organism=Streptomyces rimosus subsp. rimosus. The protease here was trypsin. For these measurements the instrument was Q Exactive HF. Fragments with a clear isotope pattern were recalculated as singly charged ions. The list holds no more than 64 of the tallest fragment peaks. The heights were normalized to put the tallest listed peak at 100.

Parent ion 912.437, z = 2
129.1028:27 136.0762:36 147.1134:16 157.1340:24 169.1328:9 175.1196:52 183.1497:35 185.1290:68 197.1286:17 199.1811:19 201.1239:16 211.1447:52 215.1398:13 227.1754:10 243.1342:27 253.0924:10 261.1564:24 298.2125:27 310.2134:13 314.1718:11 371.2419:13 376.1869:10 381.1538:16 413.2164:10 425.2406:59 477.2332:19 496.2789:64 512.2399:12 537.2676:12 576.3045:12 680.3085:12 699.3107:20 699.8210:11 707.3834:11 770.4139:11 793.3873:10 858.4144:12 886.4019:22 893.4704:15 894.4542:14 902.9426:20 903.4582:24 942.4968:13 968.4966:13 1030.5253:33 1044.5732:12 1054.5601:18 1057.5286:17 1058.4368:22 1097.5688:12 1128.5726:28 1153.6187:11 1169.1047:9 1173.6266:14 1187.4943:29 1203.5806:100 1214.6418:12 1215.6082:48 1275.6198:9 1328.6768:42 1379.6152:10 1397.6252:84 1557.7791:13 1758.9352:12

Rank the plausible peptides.
IALEPLEGDGYEFENK [99%]

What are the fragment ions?
147.1134 [y1], 261.1564 [y2], 537.2676 [y4], 886.4019 [y7], 1058.4368 [y9], 1187.4943 [y10], 1397.6252 [y12], 699.3107 [y12++], 185.1290 [b2], 298.2125 [b3], 129.1028 [y1-H2O], 1379.6152 [y12-H2O], 157.1340 [a2], 314.1718 [ALE internal], 512.2399 [PLEGD internal], 136.0762 [Imm-Y]

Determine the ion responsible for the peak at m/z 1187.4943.
m/z 1187.4943 corresponds to y10, i.e. the last 10 residues (EGDGYEFENK), charge 1+.

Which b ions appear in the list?
b2 and b3.

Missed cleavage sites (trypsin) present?
There are none.

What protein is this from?
Elongation factor G (fusA1, A0ABY3Z3I9), residues 525 to 540.